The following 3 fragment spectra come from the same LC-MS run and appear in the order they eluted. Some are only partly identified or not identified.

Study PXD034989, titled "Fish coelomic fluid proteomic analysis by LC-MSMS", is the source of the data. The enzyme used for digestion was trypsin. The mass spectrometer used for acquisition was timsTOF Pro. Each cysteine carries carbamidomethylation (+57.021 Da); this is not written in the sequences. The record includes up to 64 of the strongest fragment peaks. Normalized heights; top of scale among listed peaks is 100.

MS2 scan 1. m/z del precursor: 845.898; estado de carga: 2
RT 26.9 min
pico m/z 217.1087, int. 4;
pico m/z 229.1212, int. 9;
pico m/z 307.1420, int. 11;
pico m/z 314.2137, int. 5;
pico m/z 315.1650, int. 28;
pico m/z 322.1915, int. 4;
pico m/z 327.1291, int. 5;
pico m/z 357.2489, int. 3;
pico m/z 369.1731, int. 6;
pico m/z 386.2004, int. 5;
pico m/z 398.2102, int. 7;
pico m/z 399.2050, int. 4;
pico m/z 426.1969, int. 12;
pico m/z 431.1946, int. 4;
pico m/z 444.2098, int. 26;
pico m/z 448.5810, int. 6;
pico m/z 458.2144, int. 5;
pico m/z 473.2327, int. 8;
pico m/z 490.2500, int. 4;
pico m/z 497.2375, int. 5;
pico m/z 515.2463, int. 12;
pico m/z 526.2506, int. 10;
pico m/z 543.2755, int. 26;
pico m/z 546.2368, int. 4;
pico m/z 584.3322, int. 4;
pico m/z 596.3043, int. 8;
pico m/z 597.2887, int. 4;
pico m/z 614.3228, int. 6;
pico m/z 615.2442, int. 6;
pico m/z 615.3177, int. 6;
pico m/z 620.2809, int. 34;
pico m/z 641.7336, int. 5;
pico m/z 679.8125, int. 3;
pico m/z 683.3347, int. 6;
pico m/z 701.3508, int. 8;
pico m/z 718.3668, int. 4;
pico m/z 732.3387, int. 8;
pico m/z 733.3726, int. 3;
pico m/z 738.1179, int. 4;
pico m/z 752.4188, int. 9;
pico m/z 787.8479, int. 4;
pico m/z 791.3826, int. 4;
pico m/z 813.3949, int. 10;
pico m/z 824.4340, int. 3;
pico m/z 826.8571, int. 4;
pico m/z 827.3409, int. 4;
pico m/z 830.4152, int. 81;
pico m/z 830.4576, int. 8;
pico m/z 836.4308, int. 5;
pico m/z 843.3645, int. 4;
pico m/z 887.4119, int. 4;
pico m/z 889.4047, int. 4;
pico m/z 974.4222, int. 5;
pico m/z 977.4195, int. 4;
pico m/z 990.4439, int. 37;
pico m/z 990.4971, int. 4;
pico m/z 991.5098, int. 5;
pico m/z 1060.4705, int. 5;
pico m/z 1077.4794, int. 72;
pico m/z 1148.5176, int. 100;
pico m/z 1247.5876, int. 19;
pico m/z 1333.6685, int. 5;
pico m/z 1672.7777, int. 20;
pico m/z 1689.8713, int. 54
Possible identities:
1. VESQVASCPLGQQCK 99%
Matched intensity: 67% | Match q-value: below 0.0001
Fragment ions:
pico m/z 217.1087, int. 4 = ?;
pico m/z 229.1212, int. 9 = b2;
pico m/z 307.1420, int. 11 = y2;
pico m/z 314.2137, int. 5 = ?;
pico m/z 315.1650, int. 28 = int SQV;
pico m/z 322.1915, int. 4 = ?;
pico m/z 327.1291, int. 5 = ?;
pico m/z 357.2489, int. 3 = ?;
pico m/z 369.1731, int. 6 = ?;
pico m/z 386.2004, int. 5 = int SQVA;
pico m/z 398.2102, int. 7 = ?;
pico m/z 399.2050, int. 4 = ?;
pico m/z 426.1969, int. 12 = b4-H2O;
pico m/z 431.1946, int. 4 = ?;
pico m/z 444.2098, int. 26 = b4;
pico m/z 448.5810, int. 6 = ?;
pico m/z 458.2144, int. 5 = ?;
pico m/z 473.2327, int. 8 = ?;
pico m/z 490.2500, int. 4 = ?;
pico m/z 497.2375, int. 5 = ?;
pico m/z 515.2463, int. 12 = ?;
pico m/z 526.2506, int. 10 = b5-NH3;
pico m/z 543.2755, int. 26 = b5;
pico m/z 546.2368, int. 4 = y4-NH3;
pico m/z 584.3322, int. 4 = ?;
pico m/z 596.3043, int. 8 = b6-H2O;
pico m/z 597.2887, int. 4 = b6-NH3;
pico m/z 614.3228, int. 6 = b6;
pico m/z 615.2442, int. 6 = ?;
pico m/z 615.3177, int. 6 = ?;
pico m/z 620.2809, int. 34 = y5;
pico m/z 641.7336, int. 5 = ?;
pico m/z 679.8125, int. 3 = y12-NH3++;
pico m/z 683.3347, int. 6 = b7-H2O;
pico m/z 701.3508, int. 8 = b7;
pico m/z 718.3668, int. 4 = ?;
pico m/z 732.3387, int. 8 = ?;
pico m/z 733.3726, int. 3 = y6;
pico m/z 738.1179, int. 4 = ?;
pico m/z 752.4188, int. 9 = ?;
pico m/z 787.8479, int. 4 = y14-NH3++;
pico m/z 791.3826, int. 4 = ?;
pico m/z 813.3949, int. 10 = y7-NH3;
pico m/z 824.4340, int. 3 = ?;
pico m/z 826.8571, int. 4 = ?;
pico m/z 827.3409, int. 4 = ?;
pico m/z 830.4152, int. 81 = y7;
pico m/z 830.4576, int. 8 = ?;
pico m/z 836.4308, int. 5 = ?;
pico m/z 843.3645, int. 4 = b8-H2O;
pico m/z 887.4119, int. 4 = ?;
pico m/z 889.4047, int. 4 = ?;
pico m/z 974.4222, int. 5 = ?;
pico m/z 977.4195, int. 4 = ?;
pico m/z 990.4439, int. 37 = y8;
pico m/z 990.4971, int. 4 = ?;
pico m/z 991.5098, int. 5 = ?;
pico m/z 1060.4705, int. 5 = y9-NH3;
pico m/z 1077.4794, int. 72 = y9;
pico m/z 1148.5176, int. 100 = y10;
pico m/z 1247.5876, int. 19 = y11;
pico m/z 1333.6685, int. 5 = ?;
pico m/z 1672.7777, int. 20 = ?;
pico m/z 1689.8713, int. 54 = ?

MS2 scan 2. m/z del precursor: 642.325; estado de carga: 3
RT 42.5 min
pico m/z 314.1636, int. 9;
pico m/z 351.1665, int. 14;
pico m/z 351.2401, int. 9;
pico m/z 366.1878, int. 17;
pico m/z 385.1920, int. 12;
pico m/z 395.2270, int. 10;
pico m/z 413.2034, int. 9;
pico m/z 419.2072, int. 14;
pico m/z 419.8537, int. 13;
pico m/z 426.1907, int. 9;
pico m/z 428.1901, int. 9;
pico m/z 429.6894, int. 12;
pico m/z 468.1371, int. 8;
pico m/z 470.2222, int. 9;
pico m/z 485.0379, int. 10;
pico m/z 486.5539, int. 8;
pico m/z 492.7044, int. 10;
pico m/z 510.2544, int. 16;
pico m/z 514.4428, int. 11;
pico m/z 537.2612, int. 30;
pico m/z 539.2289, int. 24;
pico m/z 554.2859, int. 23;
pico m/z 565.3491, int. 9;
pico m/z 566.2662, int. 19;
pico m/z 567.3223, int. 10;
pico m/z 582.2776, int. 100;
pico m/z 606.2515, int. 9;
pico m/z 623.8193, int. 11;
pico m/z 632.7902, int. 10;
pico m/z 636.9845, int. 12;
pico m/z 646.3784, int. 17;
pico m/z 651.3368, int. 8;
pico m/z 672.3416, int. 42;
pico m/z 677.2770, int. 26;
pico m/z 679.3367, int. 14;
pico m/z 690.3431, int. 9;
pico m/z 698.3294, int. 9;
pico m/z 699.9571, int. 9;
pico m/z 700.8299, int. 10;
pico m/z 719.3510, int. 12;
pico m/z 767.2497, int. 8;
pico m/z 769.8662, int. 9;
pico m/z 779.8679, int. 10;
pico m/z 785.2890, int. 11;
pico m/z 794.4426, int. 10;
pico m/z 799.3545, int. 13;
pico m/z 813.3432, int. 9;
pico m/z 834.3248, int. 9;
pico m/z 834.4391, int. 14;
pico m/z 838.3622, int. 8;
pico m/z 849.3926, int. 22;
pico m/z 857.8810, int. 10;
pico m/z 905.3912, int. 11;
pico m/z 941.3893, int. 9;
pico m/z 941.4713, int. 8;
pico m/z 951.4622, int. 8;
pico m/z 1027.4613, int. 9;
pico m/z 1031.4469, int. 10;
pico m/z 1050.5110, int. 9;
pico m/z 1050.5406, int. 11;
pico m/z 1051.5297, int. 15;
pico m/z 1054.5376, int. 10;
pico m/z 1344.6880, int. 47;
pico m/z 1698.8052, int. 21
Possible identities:
1. KVCGHPPVTDGMDTLGLK 90%
Matched intensity: 39% | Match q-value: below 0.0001 | Protein match: Beta-2-glycoprotein 1 (APOH, A0A674BWD9)
Fragment ions:
pico m/z 314.1636, int. 9 = ?;
pico m/z 351.1665, int. 14 = ?;
pico m/z 351.2401, int. 9 = ?;
pico m/z 366.1878, int. 17 = ?;
pico m/z 385.1920, int. 12 = ?;
pico m/z 395.2270, int. 10 = int PPVT;
pico m/z 413.2034, int. 9 = int PVTD;
pico m/z 419.2072, int. 14 = ?;
pico m/z 419.8537, int. 13 = ?;
pico m/z 426.1907, int. 9 = ?;
pico m/z 428.1901, int. 9 = b4-NH3;
pico m/z 429.6894, int. 12 = ?;
pico m/z 468.1371, int. 8 = ?;
pico m/z 470.2222, int. 9 = int PVTDG;
pico m/z 485.0379, int. 10 = ?;
pico m/z 486.5539, int. 8 = ?;
pico m/z 492.7044, int. 10 = ?;
pico m/z 510.2544, int. 16 = int PPVTD;
pico m/z 514.4428, int. 11 = ?;
pico m/z 537.2612, int. 30 = b10-H2O++;
pico m/z 539.2289, int. 24 = ?;
pico m/z 554.2859, int. 23 = a5;
pico m/z 565.3491, int. 9 = ?;
pico m/z 566.2662, int. 19 = b11-NH3++;
pico m/z 567.3223, int. 10 = ?;
pico m/z 582.2776, int. 100 = b5;
pico m/z 606.2515, int. 9 = ?;
pico m/z 623.8193, int. 11 = y12++;
pico m/z 632.7902, int. 10 = ?;
pico m/z 636.9845, int. 12 = ?;
pico m/z 646.3784, int. 17 = y6;
pico m/z 651.3368, int. 8 = a6;
pico m/z 672.3416, int. 42 = y13++;
pico m/z 677.2770, int. 26 = ?;
pico m/z 679.3367, int. 14 = b6;
pico m/z 690.3431, int. 9 = ?;
pico m/z 698.3294, int. 9 = ?;
pico m/z 699.9571, int. 9 = ?;
pico m/z 700.8299, int. 10 = ?;
pico m/z 719.3510, int. 12 = ?;
pico m/z 767.2497, int. 8 = ?;
pico m/z 769.8662, int. 9 = ?;
pico m/z 779.8679, int. 10 = ?;
pico m/z 785.2890, int. 11 = ?;
pico m/z 794.4426, int. 10 = ?;
pico m/z 799.3545, int. 13 = ?;
pico m/z 813.3432, int. 9 = ?;
pico m/z 834.3248, int. 9 = ?;
pico m/z 834.4391, int. 14 = y8;
pico m/z 838.3622, int. 8 = ?;
pico m/z 849.3926, int. 22 = y16++;
pico m/z 857.8810, int. 10 = ?;
pico m/z 905.3912, int. 11 = ?;
pico m/z 941.3893, int. 9 = ?;
pico m/z 941.4713, int. 8 = ?;
pico m/z 951.4622, int. 8 = ?;
pico m/z 1027.4613, int. 9 = ?;
pico m/z 1031.4469, int. 10 = ?;
pico m/z 1050.5110, int. 9 = y10;
pico m/z 1050.5406, int. 11 = ?;
pico m/z 1051.5297, int. 15 = ?;
pico m/z 1054.5376, int. 10 = ?;
pico m/z 1344.6880, int. 47 = ?;
pico m/z 1698.8052, int. 21 = ?

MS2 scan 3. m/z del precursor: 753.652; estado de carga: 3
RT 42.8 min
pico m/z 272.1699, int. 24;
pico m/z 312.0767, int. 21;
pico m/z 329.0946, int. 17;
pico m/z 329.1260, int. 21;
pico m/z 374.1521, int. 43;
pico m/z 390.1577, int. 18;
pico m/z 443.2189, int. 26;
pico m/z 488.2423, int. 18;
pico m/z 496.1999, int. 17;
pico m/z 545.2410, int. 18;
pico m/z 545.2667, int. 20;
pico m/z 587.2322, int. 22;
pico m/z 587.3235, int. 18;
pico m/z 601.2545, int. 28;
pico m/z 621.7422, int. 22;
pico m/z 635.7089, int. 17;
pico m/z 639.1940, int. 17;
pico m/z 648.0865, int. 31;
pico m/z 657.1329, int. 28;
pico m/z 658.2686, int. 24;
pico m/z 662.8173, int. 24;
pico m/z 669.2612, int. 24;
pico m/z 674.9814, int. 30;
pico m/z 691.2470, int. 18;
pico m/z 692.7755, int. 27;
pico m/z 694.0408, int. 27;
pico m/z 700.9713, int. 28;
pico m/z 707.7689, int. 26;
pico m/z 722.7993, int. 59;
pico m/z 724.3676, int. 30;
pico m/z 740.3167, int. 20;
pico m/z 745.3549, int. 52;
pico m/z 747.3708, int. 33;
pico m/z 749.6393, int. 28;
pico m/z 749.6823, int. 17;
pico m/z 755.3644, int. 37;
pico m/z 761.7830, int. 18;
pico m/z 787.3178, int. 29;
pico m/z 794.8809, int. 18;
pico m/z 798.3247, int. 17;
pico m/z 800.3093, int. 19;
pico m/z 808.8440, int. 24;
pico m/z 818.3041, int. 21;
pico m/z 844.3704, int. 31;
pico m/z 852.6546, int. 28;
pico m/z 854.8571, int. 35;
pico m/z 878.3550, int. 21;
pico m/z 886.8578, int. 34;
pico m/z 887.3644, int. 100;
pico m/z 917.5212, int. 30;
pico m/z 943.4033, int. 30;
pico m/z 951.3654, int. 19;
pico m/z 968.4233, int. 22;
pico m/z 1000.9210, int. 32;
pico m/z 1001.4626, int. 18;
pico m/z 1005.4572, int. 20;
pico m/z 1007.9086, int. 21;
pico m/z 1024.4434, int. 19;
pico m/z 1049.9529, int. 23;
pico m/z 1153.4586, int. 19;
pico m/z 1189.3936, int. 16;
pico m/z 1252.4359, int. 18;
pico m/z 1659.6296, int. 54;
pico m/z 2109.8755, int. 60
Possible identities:
1. CVNIIMVGDHGM[+15.9949]EEAHCDR 55%
2. CVNIIM[+15.9949]VGDHGMEEAHCDR 35%
Too few site-determining ions to place the modification firmly.
Fragment ions for the first candidate:
pico m/z 272.1699, int. 24 = ?;
pico m/z 312.0767, int. 21 = ?;
pico m/z 329.0946, int. 17 = ?;
pico m/z 329.1260, int. 21 = ?;
pico m/z 374.1521, int. 43 = b3;
pico m/z 390.1577, int. 18 = ?;
pico m/z 443.2189, int. 26 = ?;
pico m/z 488.2423, int. 18 = ?;
pico m/z 496.1999, int. 17 = ?;
pico m/z 545.2410, int. 18 = ?;
pico m/z 545.2667, int. 20 = ?;
pico m/z 587.2322, int. 22 = y4;
pico m/z 587.3235, int. 18 = ?;
pico m/z 601.2545, int. 28 = ?;
pico m/z 621.7422, int. 22 = ?;
pico m/z 635.7089, int. 17 = ?;
pico m/z 639.1940, int. 17 = ?;
pico m/z 648.0865, int. 31 = ?;
pico m/z 657.1329, int. 28 = ?;
pico m/z 658.2686, int. 24 = y5;
pico m/z 662.8173, int. 24 = ?;
pico m/z 669.2612, int. 24 = ?;
pico m/z 674.9814, int. 30 = ?;
pico m/z 691.2470, int. 18 = ?;
pico m/z 692.7755, int. 27 = ?;
pico m/z 694.0408, int. 27 = ?;
pico m/z 700.9713, int. 28 = ?;
pico m/z 707.7689, int. 26 = ?;
pico m/z 722.7993, int. 59 = ?;
pico m/z 724.3676, int. 30 = ?;
pico m/z 740.3167, int. 20 = ?;
pico m/z 745.3549, int. 52 = ?;
pico m/z 747.3708, int. 33 = ?;
pico m/z 749.6393, int. 28 = ?;
pico m/z 749.6823, int. 17 = ?;
pico m/z 755.3644, int. 37 = ?;
pico m/z 761.7830, int. 18 = ?;
pico m/z 787.3178, int. 29 = y6;
pico m/z 794.8809, int. 18 = ?;
pico m/z 798.3247, int. 17 = ?;
pico m/z 800.3093, int. 19 = ?;
pico m/z 808.8440, int. 24 = ?;
pico m/z 818.3041, int. 21 = ?;
pico m/z 844.3704, int. 31 = ?;
pico m/z 852.6546, int. 28 = ?;
pico m/z 854.8571, int. 35 = y15-CH4SO++;
pico m/z 878.3550, int. 21 = y15-NH3++;
pico m/z 886.8578, int. 34 = y15++;
pico m/z 887.3644, int. 100 = ?;
pico m/z 917.5212, int. 30 = ?;
pico m/z 943.4033, int. 30 = y16++;
pico m/z 951.3654, int. 19 = ?;
pico m/z 968.4233, int. 22 = ?;
pico m/z 1000.9210, int. 32 = ?;
pico m/z 1001.4626, int. 18 = ?;
pico m/z 1005.4572, int. 20 = ?;
pico m/z 1007.9086, int. 21 = ?;
pico m/z 1024.4434, int. 19 = ?;
pico m/z 1049.9529, int. 23 = y18++;
pico m/z 1153.4586, int. 19 = ?;
pico m/z 1189.3936, int. 16 = ?;
pico m/z 1252.4359, int. 18 = ?;
pico m/z 1659.6296, int. 54 = y14;
pico m/z 2109.8755, int. 60 = ?